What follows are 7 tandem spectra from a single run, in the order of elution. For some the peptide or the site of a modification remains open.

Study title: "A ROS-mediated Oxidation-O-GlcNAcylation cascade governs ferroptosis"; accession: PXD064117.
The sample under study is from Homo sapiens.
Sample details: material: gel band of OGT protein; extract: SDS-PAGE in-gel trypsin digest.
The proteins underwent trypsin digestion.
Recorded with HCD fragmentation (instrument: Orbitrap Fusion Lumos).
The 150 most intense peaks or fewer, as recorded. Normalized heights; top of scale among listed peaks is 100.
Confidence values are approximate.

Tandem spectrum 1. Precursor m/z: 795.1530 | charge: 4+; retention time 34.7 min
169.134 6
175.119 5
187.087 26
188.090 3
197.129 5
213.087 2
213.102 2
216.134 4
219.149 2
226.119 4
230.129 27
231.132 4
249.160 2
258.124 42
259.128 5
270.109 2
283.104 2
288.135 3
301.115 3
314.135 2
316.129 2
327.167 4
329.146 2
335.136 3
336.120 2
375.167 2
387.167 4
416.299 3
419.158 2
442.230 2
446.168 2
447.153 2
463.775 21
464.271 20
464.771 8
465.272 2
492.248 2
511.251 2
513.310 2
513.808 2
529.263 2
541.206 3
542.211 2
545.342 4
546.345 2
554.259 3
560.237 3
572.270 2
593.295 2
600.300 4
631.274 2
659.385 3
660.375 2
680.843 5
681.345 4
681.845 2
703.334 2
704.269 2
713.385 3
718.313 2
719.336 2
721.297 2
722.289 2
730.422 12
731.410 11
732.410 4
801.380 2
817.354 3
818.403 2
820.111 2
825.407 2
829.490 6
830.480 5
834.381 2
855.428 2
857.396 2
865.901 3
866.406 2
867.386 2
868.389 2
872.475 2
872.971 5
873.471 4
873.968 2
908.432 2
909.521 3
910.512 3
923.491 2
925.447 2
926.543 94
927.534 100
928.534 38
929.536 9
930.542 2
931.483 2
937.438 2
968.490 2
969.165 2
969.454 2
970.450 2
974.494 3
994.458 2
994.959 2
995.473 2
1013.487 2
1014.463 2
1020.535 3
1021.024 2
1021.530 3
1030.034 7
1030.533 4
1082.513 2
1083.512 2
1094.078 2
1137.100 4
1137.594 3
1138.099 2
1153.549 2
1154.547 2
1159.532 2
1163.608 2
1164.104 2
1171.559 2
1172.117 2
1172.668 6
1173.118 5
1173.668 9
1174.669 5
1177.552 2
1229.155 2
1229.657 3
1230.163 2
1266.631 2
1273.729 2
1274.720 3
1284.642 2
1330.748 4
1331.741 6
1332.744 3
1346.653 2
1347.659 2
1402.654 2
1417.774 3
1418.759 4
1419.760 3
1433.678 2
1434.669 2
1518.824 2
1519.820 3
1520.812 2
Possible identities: {"AWEGNYLASKPDTPQTSGTFVPVAN[Deamidated]ELKR": 0.95}
Modifications: deamidation on N25 | Calculated monoisotopic mass: 3176.5778 Da | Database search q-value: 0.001 | Protein's organism: Homo sapiens | Stretches of unproven order: A1-W2, G4-Y6, S9-D12, P14-Q15, L27-K28
Peak identities:
y(8)	927.534
b(2)	258.124
y(8) 13C	928.534
a(2)	230.129
y(8)++	464.271
y(6)	731.410
y(8) 13C2	929.536
y(10)	1173.668
y(8)++ 13C	464.771
int. VP-CO	169.134
y(12)	1331.741
y(7)	830.480
y(16)++	872.971
y(1)	175.119
int. VP	197.129
b(2) 13C	259.128
y(10) 13C	1174.669
y(13)	1418.759
int. SK	216.134
y(4)	545.342
int. PQ	226.119
b(3)	387.167
y(16)++ 13C	873.471
y(21)++	1137.100
int. TPQ	327.167
a(2) 13C	231.132
b(11)-H2O++	600.300
y(6) 13C	732.410
int. GNY	335.136
int. WE-CO	288.135
b(5)-NH3	541.206
y(8)-H2O	909.521
y(23)++ 13C	1229.657
y(11)	1274.720
y(12) 13C	1332.744
y(14)	1519.820
y(19)-NH3++ 13C	1021.530
y(21)++ 13C	1137.594
y(3)	416.299
b(7)-NH3	817.354
y(8)-NH3	910.512
y(19)-H2O++	1020.535
int. EGN	301.115
y(13) 13C	1419.760
y(8) 13C3	930.542
int. WE	316.129
b(19)-NH3++	994.458
b(6)-NH3	704.269
y(9)++	513.808
b(6)	721.297
y(17)++	923.491
y(8)++ 13C2	465.272
int. PDT	314.135
y(5)	660.375
y(22)-H2O++	1163.608
y(16)++ 13C2	873.968
y(14) 13C	1520.812
int. EGN-H2O	283.104
b(19)-NH3++ 13C	994.959
y(19)-NH3++	1021.024
b(13)	1433.678
y(4) 13C	546.345
b(7)	834.381
y(23)++	1229.155
int. PQTSGT	572.270
int. KPDT	442.230
y(21)++ 13C2	1138.099
b(5)-NH3 13C	542.211
y(23)++ 13C2	1230.163
int. PD	213.087
y(22)-H2O++ 13C	1164.104

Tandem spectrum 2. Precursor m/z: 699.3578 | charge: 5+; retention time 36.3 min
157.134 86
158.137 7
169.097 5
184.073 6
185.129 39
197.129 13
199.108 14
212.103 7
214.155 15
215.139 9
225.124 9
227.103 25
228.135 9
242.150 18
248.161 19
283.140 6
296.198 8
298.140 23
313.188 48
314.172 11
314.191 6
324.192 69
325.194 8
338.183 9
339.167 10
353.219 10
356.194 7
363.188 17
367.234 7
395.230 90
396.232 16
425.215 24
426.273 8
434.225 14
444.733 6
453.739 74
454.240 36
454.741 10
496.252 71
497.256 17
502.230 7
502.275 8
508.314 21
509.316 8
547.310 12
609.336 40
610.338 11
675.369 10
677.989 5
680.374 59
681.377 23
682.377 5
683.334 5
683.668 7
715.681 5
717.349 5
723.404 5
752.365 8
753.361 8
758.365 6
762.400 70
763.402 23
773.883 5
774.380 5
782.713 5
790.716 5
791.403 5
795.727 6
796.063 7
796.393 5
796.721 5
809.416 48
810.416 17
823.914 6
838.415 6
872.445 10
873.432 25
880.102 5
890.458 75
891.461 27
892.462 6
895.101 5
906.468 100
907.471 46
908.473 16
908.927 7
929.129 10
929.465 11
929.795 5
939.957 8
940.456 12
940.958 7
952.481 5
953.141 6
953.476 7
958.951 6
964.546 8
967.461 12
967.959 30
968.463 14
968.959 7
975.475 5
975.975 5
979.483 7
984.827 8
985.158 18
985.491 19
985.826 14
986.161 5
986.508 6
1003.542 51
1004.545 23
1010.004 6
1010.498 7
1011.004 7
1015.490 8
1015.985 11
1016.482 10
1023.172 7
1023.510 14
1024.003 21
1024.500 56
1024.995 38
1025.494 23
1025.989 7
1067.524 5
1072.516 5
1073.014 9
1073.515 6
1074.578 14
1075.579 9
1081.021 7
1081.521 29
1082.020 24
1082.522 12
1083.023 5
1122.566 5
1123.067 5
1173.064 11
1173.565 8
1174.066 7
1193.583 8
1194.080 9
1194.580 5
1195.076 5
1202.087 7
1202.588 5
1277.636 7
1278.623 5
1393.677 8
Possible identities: {"AIQINPAFADAHSNLASIHKDSGN[Deamidated]IPEAIASYR": 0.50, "AIQINPAFADAHSN[Deamidated]LASIHKDSGNIPEAIASYR": 0.25, "AIQIN[Deamidated]PAFADAHSNLASIHKDSGNIPEAIASYR": 0.05, "AIQINPAFADAHSNLASIHKDSGNIPEAIASYR via the M+1 peak": 0.05}
Protein's organism: Homo sapiens
Peak identities under the best match:
y(8)	906.468
a(2)	157.134
y(8)++	453.739
y(4)	496.252
y(6)	680.374
b(3)	313.188
y(7)	809.416
y(8) 13C	907.471
y(5)	609.336
b(2)	185.129
y(8)++ 13C	454.240
int. PE	227.103
y(3)	425.215
y(6) 13C	681.377
int. PEA	298.140
y(28)+++ 13C	985.491
y(28)+++	985.158
int. IQ	242.150
y(7) 13C	810.416
y(4) 13C	497.256
y(8) 13C2	908.473
int. IQ-CO	214.155
y(29)+++ 13C	1023.510
int. PE-CO	199.108
y(28)+++ 13C2	985.826
y(5) 13C	610.338
int. EAI	314.172
y(26)+++ 13C	929.465
y(26)+++	929.129
y(8)++ 13C2	454.741
y(2)	338.183
int. IN	228.135
b(4)	426.273
int. NP	212.103
a(2) 13C	158.137
int. QIN	356.194
y(29)+++	1023.172
int. PAFAD	502.230
y(8)-H2O++	444.733
int. NPA	283.140
b(3) 13C	314.191
y(21)++ 13C	1123.067
y(21)++	1122.566
b(15)-NH3++ 13C	774.380
int. PA	169.097
y(6) 13C2	682.377
b(14)-NH3++	717.349
b(15)-NH3++	773.883
y(26)+++ 13C2	929.795
y(25)+++	880.102
y(7)-H2O	791.403
y(28)+++ 13C3	986.161

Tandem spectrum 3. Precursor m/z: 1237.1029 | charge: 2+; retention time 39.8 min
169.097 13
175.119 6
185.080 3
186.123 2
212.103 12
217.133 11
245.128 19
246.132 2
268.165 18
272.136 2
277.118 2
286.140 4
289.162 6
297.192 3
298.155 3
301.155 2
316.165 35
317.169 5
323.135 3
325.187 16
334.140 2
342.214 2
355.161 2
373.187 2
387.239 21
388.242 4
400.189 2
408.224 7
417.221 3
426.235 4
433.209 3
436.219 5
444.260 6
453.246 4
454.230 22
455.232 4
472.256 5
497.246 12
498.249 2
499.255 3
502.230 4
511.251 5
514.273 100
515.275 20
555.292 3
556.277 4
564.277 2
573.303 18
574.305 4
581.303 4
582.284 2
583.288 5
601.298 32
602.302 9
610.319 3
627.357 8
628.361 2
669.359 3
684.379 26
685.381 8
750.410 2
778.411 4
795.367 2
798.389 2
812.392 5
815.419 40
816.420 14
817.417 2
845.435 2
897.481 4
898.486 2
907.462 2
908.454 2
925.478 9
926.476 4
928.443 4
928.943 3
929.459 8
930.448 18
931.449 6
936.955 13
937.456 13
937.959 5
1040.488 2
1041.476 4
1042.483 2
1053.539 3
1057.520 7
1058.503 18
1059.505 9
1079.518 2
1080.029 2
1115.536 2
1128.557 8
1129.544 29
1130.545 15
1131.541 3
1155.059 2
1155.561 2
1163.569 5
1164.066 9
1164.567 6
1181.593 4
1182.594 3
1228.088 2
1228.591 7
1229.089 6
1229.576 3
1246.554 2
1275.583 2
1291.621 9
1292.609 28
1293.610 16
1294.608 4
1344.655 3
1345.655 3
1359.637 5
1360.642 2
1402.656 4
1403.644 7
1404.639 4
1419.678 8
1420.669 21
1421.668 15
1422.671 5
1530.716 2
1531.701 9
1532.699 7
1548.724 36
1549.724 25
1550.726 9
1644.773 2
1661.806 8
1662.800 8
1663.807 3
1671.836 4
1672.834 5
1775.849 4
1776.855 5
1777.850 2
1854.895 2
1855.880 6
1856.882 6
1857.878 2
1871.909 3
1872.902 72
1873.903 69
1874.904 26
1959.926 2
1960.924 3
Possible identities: {"FPAVGEPNIQQYAQN[Deamidated]MGLPQNR": 0.98}
Modifications: deamidation on N15 | Calculated monoisotopic mass: 2472.1856 Da | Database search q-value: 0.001 | Protein's organism: Homo sapiens | Stretches of unproven order: V4-G5
Peak identities:
y(4)	514.273
y(16)	1872.902
y(16) 13C	1873.903
y(7)	815.419
y(13)	1548.724
b(3)	316.165
b(6)	601.298
y(10)	1129.544
y(11)	1292.609
y(6)	684.379
y(16) 13C2	1874.904
y(13) 13C	1549.724
int. EPNI	454.230
y(12)	1420.669
y(4) 13C	515.275
b(2)	245.128
a(6)	573.303
y(9)	1058.503
int. PAV	268.165
y(8)	930.448
int. PNI	325.187
y(11) 13C	1293.610
y(12) 13C	1421.668
y(10) 13C	1130.545
y(7) 13C	816.420
int. PA	169.097
y(16)++	936.955
y(16)++ 13C	937.456
y(4)-NH3	497.246
int. PN	212.103
a(2)	217.133
b(9)	925.478
y(13)-NH3	1531.701
y(13) 13C2	1550.726
y(21)++ 13C	1164.066
y(9) 13C	1059.505
b(6) 13C	602.302
y(14) 13C	1662.800
y(5)	627.357
y(6) 13C	685.381
y(14)	1661.806
precursor-NH3++	1228.591
y(13)-NH3 13C	1532.699
y(12)-NH3	1403.644
precursor-NH3++ 13C	1229.089
y(8) 13C	931.449
y(16)-NH3 13C	1856.882
y(16)-NH3	1855.880
y(1)	175.119
y(21)++ 13C2	1164.567
a(5)	444.260
y(2)	289.162
b(6)-H2O	583.288
y(15) 13C	1776.855
y(12) 13C2	1422.671
y(16)++ 13C2	937.959
b(3) 13C	317.169
b(5)	472.256
y(21)++	1163.569
b(8)	812.392
int. PNIQ	453.246
y(15)	1775.849
b(11)	1181.593
int. VGE	286.140
y(16)-NH3++	928.443
y(11) 13C2	1294.608
y(9)-NH3	1041.476
int. PNIQQ	581.303
a(6) 13C	574.305
b(9) 13C	926.476
a(9)	897.481
y(12)-NH3 13C	1404.639
int. EPNI 13C	455.232
b(12) 13C	1345.655
b(10)	1053.539
y(16)-NH3++ 13C	928.943
b(18) 13C	1960.924
y(10) 13C2	1131.541
y(3)	417.221
b(11) 13C	1182.594
y(14) 13C2	1663.807
b(12)	1344.655
b(3)-H2O	298.155
b(18)	1959.926
y(14)-NH3	1644.773
y(21)-NH3++	1155.059
y(19)++	1079.518
y(2)-NH3	272.136
y(7)-NH3	798.389
y(21)-NH3++ 13C	1155.561
y(7) 13C2	817.417
a(9) 13C	898.486
b(9)-NH3	908.454
y(11)-NH3	1275.583
y(4)-NH3 13C	498.249
b(8)-NH3	795.367
y(5) 13C	628.361
b(9)-H2O	907.462
y(15) 13C2	1777.850
y(16)-NH3 13C2	1857.878
b(2) 13C	246.132
y(9)-NH3 13C	1042.483
precursor-H2O++	1228.088

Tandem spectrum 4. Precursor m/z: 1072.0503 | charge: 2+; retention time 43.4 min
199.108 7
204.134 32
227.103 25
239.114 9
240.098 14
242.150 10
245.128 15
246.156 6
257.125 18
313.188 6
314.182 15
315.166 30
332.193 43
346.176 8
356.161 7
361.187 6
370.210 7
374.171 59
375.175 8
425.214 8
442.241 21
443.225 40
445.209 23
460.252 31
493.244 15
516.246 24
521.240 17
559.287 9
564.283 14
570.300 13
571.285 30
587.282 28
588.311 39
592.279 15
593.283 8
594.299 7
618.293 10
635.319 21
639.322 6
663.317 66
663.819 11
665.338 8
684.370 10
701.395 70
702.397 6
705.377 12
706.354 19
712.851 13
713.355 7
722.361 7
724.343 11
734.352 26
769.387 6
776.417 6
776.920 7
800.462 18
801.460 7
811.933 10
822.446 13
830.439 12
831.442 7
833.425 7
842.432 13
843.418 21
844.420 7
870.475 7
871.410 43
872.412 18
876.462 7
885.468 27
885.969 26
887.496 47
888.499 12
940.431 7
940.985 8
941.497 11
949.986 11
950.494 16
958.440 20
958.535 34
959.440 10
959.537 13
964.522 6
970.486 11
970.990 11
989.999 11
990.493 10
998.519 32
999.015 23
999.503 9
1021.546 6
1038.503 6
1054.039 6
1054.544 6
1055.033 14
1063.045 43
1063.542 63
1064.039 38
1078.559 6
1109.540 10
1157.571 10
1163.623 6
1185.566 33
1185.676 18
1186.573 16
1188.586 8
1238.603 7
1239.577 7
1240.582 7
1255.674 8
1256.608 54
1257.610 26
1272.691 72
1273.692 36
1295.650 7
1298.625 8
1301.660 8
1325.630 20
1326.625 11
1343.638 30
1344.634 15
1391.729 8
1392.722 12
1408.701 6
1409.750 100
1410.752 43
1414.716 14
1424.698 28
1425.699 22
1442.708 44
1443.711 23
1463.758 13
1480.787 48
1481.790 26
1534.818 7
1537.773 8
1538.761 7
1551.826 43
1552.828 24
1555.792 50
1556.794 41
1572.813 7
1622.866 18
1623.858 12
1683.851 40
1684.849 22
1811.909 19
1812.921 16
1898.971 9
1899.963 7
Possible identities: {"FPEFAAAHSNLASVLQQQGK": 0.99}
Modifications: none | Calculated monoisotopic mass: 2142.0858 Da | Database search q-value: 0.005 | Protein's organism: Homo sapiens | Stretches of unproven order: N10-L11, G19-K20
Peak identities:
y(13)	1409.750
y(12)	1272.691
y(6)	701.395
b(6)	663.317
precursor-NH3++	1063.542
b(3)	374.171
b(12)	1256.608
b(15)	1555.792
y(14)	1480.787
y(8)	887.496
b(14)	1442.708
y(13) 13C	1410.752
y(15)	1551.826
y(3)	332.193
b(8)	871.410
precursor-H2O++	1063.045
b(15) 13C	1556.794
y(4)-NH3	443.225
b(16)	1683.851
y(5)	588.311
precursor-NH3++ 13C	1064.039
y(12) 13C	1273.692
y(9)	958.535
b(11)	1185.566
y(19)++	998.519
y(2)	204.134
y(4)	460.252
y(3)-NH3	315.166
b(13)	1343.638
y(5)-NH3	571.285
int. PEFAAA	587.282
b(14)-H2O	1424.698
y(17)++	885.468
b(12) 13C	1257.610
b(7)	734.352
y(17)++ 13C	885.969
y(14) 13C	1481.790
int. PE	227.103
int. PEFAA	516.246
y(15) 13C	1552.828
int. PEFA	445.209
y(19)++ 13C	999.015
b(14) 13C	1443.711
b(14)-H2O 13C	1425.699
b(16) 13C	1684.849
y(4)-H2O	442.241
a(6)	635.319
a(8)	843.418
b(9)	958.440
b(13)-H2O	1325.630
b(17)	1811.909
a(7)	706.354
y(16)	1622.866
y(7)	800.462
int. QQ	257.125
b(8) 13C	872.412
b(4)	521.240
b(17) 13C	1812.921
y(18)++ 13C	950.494
b(11) 13C	1186.573
b(13) 13C	1344.634
a(4)	493.244
y(3)-H2O	314.182
b(2)	245.128
b(5)	592.279
a(14)	1414.716
a(5)	564.283
y(9) 13C	959.537
b(14)-H2O++	712.851
y(14)-NH3	1463.758
b(16)++	842.432
y(13)++	705.377
y(13)-NH3	1392.722
y(16) 13C	1623.858
y(8) 13C	888.499
b(18)++	970.486
b(19)-H2O++	989.999
b(13)-H2O 13C	1326.625
y(18)++	949.986
b(18)++ 13C	970.990
b(9) 13C	959.440
b(19)-H2O++ 13C	990.493
int. LQ	242.150
y(16)++	811.933
a(11)	1157.571
y(6)-NH3	684.370
y(18)	1898.971
b(5) 13C	593.283
b(15)-H2O	1537.773
a(3)	346.176
y(18)-H2O++	940.985
y(12)-NH3	1255.674
y(13)-H2O	1391.729
b(3) 13C	375.175
int. PE-CO	199.108
b(14)-H2O++ 13C	713.355
a(8) 13C	844.420
b(9)-H2O	940.431
y(7) 13C	801.460
int. LQQ	370.210
y(18) 13C	1899.963
b(16)-H2O++	833.425
y(15)++ 13C	776.920
y(17)-H2O++	876.462
b(12)-H2O	1238.603
y(8)-NH3	870.475
b(12)-NH3	1239.577
b(3)-H2O	356.161
b(12)-NH3 13C	1240.582
y(6) 13C	702.397
y(15)++	776.417
b(15)-H2O++	769.387
int. FAAA	361.187

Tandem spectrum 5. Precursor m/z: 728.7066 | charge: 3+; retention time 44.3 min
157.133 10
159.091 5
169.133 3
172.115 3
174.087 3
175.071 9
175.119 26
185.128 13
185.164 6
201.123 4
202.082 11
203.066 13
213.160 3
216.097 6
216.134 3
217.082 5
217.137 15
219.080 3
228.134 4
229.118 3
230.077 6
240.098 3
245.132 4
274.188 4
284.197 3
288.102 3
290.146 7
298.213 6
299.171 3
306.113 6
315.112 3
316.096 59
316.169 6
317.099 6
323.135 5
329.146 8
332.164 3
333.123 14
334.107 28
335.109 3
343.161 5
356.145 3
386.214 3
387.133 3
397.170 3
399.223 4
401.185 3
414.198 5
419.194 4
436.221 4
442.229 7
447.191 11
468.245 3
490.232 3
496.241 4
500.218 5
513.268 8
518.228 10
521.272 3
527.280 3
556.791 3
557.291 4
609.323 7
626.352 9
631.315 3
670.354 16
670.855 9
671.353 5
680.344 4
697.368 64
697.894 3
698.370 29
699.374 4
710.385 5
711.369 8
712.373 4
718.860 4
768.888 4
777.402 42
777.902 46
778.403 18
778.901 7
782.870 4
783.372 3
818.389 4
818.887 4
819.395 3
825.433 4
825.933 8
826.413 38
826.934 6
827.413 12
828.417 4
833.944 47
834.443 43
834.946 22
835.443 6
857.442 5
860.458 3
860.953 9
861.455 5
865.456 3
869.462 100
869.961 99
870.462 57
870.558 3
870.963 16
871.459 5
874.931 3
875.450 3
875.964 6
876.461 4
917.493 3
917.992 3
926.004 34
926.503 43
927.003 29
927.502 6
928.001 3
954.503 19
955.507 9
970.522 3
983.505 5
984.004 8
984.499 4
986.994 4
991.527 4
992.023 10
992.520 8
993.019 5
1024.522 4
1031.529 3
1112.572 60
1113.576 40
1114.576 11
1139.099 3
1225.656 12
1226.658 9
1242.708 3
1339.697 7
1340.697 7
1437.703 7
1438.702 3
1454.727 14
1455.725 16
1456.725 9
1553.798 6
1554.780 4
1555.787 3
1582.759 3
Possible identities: {"N[Deamidated]SMIALVDNLASKEPYYVR": 0.95}
Modifications: deamidation on N1 | Calculated monoisotopic mass: 2183.0933 Da | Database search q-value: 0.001 | Protein's organism: Homo sapiens | Stretches of unproven order: N1-S2, P15-Y17
Peak identities:
y(15)++	869.462
y(15)++ 13C	869.961
y(5)	697.368
y(9)	1112.572
b(3)-H2O	316.096
y(15)++ 13C2	870.462
y(14)++	833.944
y(13)++ 13C	777.902
y(16)++ 13C	926.503
y(14)++ 13C	834.443
y(13)++	777.402
y(9) 13C	1113.576
y(6)	826.413
y(16)++	926.004
y(16)++ 13C2	927.003
y(5) 13C	698.370
b(3)	334.107
y(1)	175.119
y(14)++ 13C2	834.946
y(7)	954.503
y(13)++ 13C2	778.403
y(12) 13C	1455.725
y(15)++ 13C3	870.963
y(11)++	670.354
int. MI-CO	217.137
y(12)	1454.727
int. IA	185.128
b(2)	203.066
y(10)	1225.656
y(6) 13C	827.413
b(4)	447.191
int. DN-CO	202.082
y(9) 13C2	1114.576
b(5)	518.228
int. IA-CO	157.133
y(12) 13C2	1456.725
y(7) 13C	955.507
y(15)-NH3++	860.953
y(11)++ 13C	670.855
y(10) 13C	1226.658
a(2)	175.071
int. VDN	329.146
y(12)-NH3	1437.703
int. LVDN	442.229
y(13)++ 13C3	778.901
y(11)	1339.697
y(11) 13C	1340.697
int. IAL	298.213
int. MIA	316.169
y(16)++ 13C3	927.502
a(3)	306.113
b(3)-H2O 13C	317.099
int. LV-CO	185.164
y(13)	1553.798
int. DN	230.077
y(14)++ 13C3	835.443
int. DNLA	414.198
int. DNL	343.161
y(11)++ 13C2	671.353
y(15)-NH3++ 13C	861.455
b(5)-H2O	500.218
y(13)-NH3++	768.888
y(5) 13C2	699.374
int. ALVD	399.223
int. MI	245.132
y(6) 13C2	828.417
int. NL	228.134
y(2)	274.188
y(12)-H2O++	718.860
y(17)++	991.527
y(14)-NH3++	825.433
y(5)-NH3	680.344
a(4)	419.194
y(9)++ 13C	557.291
int. ALV	284.197
y(9)++	556.791
int. SMI	332.164
int. LV	213.160
y(16)-NH3++	917.493
b(3) 13C	335.109
a(5)	490.232
b(6)	631.315
y(15)-H2O++	860.458
int. SM	219.080
int. SK	216.134
y(8)++	521.272
int. NLA	299.171
y(16)-NH3++ 13C	917.992
y(12)-NH3 13C	1438.702

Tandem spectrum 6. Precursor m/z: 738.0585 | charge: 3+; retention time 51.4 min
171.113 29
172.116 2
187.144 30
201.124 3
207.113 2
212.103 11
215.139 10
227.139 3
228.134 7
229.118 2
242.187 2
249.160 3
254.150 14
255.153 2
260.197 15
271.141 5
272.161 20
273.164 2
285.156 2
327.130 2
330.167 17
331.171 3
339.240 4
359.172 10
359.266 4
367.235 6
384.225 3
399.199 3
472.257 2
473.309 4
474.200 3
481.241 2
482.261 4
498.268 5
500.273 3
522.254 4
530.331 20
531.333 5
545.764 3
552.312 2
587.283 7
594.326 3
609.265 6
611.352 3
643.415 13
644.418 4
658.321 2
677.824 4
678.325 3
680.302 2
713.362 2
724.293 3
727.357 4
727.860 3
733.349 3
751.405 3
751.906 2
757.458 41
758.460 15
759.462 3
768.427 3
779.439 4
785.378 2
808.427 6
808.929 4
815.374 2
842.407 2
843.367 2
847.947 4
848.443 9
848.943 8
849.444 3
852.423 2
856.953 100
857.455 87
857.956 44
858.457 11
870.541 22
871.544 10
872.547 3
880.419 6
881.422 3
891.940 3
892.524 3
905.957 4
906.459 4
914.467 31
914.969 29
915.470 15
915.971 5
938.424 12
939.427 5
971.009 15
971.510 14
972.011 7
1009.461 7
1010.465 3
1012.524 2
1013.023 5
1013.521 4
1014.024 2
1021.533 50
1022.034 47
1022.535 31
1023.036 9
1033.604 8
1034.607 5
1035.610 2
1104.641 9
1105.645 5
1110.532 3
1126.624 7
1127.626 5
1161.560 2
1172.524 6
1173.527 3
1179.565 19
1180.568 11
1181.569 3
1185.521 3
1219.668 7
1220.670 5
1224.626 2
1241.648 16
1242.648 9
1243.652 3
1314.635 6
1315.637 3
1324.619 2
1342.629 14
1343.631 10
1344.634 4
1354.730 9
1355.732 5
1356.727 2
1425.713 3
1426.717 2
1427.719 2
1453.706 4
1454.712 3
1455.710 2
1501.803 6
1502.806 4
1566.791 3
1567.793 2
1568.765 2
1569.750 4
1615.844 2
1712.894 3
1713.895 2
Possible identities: {"AVTLDPNFLDAYINLGNVLK plus a sodium ion in place of a proton (+21.982 Da), site not determined": 0.90}
Protein's organism: Homo sapiens
Peak identities:
y(15)++	856.953
y(15)++ 13C	857.455
y(18)++	1021.533
y(18)++ 13C	1022.034
y(15)++ 13C2	857.956
y(7)	757.458
y(16)++	914.467
y(18)++ 13C2	1022.535
int. TL-CO	187.144
b(2)	171.113
y(16)++ 13C	914.969
y(8)	870.541
b(3)	272.161
y(5)	530.331
b(11)	1179.565
int. TLD	330.167
y(11)	1241.648
y(17)++	971.009
y(7) 13C	758.460
y(16)++ 13C2	915.470
y(2)	260.197
b(3)-H2O	254.150
b(12)	1342.629
y(17)++ 13C	971.510
y(6)	643.415
int. PN	212.103
y(15)++ 13C3	858.457
b(11) 13C	1180.568
b(12) 13C	1343.631
int. TL	215.139
y(8) 13C	871.544
int. PNF	359.172
y(11) 13C	1242.648
y(15)-NH3++	848.443
y(18)++ 13C3	1023.036
y(12)	1354.730
y(10)	1104.641
y(9)	1033.604
y(15)-NH3++ 13C	848.943
int. IN	228.134
y(17)++ 13C2	972.011
y(14)++	808.427
a(12)	1314.635
y(13)	1501.803
int. PNFLD[Cation:Na]	609.265
b(4)-H2O	367.235
y(12) 13C	1355.732
y(10) 13C	1105.645
y(9) 13C	1034.607
int. GNV	271.141
y(18)-NH3++	1013.023
y(5) 13C	531.333
y(16)++ 13C3	915.971
y(16)-NH3++	905.957
y(6) 13C	644.418
y(4)	473.309
b(12) 13C2	1344.634
y(15)-H2O++	847.947
y(14)++ 13C	808.929
b(14)	1569.750
y(3)	359.266
y(13) 13C	1502.806
y(18)-NH3++ 13C	1013.521
y(16)-NH3++ 13C	906.459
b(5)-H2O	482.261
b(11) 13C2	1181.569
y(7) 13C2	759.462
a(12) 13C	1315.637
y(13)++	751.405
y(15)-NH3++ 13C2	849.444
b(5)	500.273
y(8) 13C2	872.547
int. VT	201.124
y(15)	1712.894
int. LGNV	384.225
y(11) 13C2	1243.652
int. NLGN	399.199
int. TLD 13C	331.171
int. DPNF	474.200
b(11)-H2O	1161.560
y(9) 13C2	1035.610
int. DPN	327.130
y(12) 13C2	1356.727
y(14)	1615.844
y(18)-NH3++ 13C2	1014.024
b(2) 13C	172.116
y(11)-NH3	1224.626
b(3)-H2O 13C	255.153
b(3) 13C	273.164
y(18)-H2O++	1012.524
b(12)-H2O	1324.619
int. PNFL	472.257
int. LD	229.118
y(13)++ 13C	751.906
int. NLG	285.156
int. PNFLD[Cation:Na]A	680.302
y(2)-H2O	242.187
y(15) 13C	1713.895

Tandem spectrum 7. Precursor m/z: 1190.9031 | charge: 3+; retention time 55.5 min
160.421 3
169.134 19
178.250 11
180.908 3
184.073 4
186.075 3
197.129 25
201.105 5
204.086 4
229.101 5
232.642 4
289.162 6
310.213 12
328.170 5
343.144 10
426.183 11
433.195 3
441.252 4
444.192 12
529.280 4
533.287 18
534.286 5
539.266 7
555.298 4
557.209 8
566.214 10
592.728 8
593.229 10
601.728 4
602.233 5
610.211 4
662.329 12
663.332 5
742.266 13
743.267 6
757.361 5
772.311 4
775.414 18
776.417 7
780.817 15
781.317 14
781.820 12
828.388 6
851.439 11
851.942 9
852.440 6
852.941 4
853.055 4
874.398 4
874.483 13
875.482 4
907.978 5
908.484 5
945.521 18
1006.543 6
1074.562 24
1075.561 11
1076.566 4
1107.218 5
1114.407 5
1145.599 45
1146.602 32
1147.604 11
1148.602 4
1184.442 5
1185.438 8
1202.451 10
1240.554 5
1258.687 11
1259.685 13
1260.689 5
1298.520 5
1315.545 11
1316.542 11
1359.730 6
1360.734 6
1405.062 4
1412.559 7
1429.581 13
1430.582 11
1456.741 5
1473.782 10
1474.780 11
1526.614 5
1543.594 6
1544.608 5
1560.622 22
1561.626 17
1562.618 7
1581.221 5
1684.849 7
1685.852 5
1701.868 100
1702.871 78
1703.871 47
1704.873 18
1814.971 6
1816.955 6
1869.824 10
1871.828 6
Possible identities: {"PDGGDNADSSNTALNMPVIPMNTIAEAVIEMINR": 0.99}
Modifications: none | Calculated monoisotopic mass: 3569.6800 Da | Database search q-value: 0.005 | Protein's organism: Homo sapiens | Stretches of unproven order: P1-D8, S9-A13, P17-V18, P20-M21, M31-I32, N33-R34
Peak identities:
y(15)	1701.868
y(15) 13C	1702.871
y(15) 13C2	1703.871
y(10)	1145.599
y(10) 13C	1146.602
int. PV	197.129
y(9)	1074.562
b(16)	1560.622
int. PV-CO	169.134
y(8)	945.521
y(15) 13C3	1704.873
y(4)	533.287
y(6)	775.414
b(16) 13C	1561.626
y(7)	874.483
b(15)	1429.581
y(11) 13C	1259.685
b(8)	742.266
y(5)	662.329
int. PMNT	444.192
int. PVI	310.213
y(10) 13C2	1147.604
y(15)++	851.439
y(11)	1258.687
b(14)	1315.545
y(9) 13C	1075.561
b(14) 13C	1316.542
b(15) 13C	1430.582
y(13) 13C	1474.780
int. NMP	343.144
b(19)	1869.824
b(13)	1202.451
y(13)	1473.782
y(15)++ 13C	851.942
b(13)-NH3	1185.438
y(6) 13C	776.417
b(16) 13C2	1562.618
b(15)-NH3	1412.559
y(15)-NH3	1684.849
y(16)	1814.971
b(8) 13C	743.267
y(12)	1359.730
y(15)++ 13C2	852.440
y(2)	289.162
y(12) 13C	1360.734
b(16)-NH3	1543.594
y(15)-NH3 13C	1685.852
y(5) 13C	663.332
y(11) 13C2	1260.689
b(14)-NH3	1298.520
b(16)-NH3 13C	1544.608
y(16)++	907.978
int. MP	229.101
y(16)++ 13C	908.484
int. MP-CO	201.105
int. MPV	328.170
y(4) 13C	534.286
b(13)-H2O	1184.442
y(13)-NH3	1456.741
b(7)-NH3	610.211
y(15)++ 13C3	852.941
y(9) 13C2	1076.566
y(7) 13C	875.482
int. MPVI	441.252
y(10) 13C3	1148.602